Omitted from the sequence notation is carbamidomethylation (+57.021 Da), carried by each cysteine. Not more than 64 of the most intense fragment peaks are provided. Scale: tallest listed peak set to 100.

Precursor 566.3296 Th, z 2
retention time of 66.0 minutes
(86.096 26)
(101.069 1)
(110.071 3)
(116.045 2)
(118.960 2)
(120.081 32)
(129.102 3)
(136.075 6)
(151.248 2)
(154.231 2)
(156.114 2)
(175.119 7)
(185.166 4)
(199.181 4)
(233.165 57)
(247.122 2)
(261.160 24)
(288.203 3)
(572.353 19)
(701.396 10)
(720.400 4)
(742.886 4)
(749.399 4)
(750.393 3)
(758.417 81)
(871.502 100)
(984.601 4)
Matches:
1. FIIGEGQVIR (high, 99%)
Modifications: none
Molecular formula: C52H86N14O14
Calculated mass: 1130.6448 Da
Share of listed intensity explained: 87%
Cleavages seen: 6 of 9
From protein: peptidylprolyl isomerase (TGME49_283850, S8F548)
Residues: 91-100
Species: Toxoplasma gondii
Precursor neutral mass: 1130.645 Da
Order not fixed by the main ion series: F1-I2, G6-V8
Annotated peaks:
86.096 Imm-L/I
120.081 Imm-F
175.119 y(1)
233.165 a(2)
261.160 b(2)
288.203 y(2)
572.353 y(5)
701.396 y(6)
758.417 y(7)
871.502 y(8)

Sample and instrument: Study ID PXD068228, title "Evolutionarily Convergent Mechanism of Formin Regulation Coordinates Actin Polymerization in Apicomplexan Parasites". The biological source of the sample is Toxoplasma gondii ME49. Sample details: strain: ME49; extract: in-gel tryptic digest. Peptides were generated by digestion with trypsin. Analysis was carried out on Orbitrap Eclipse.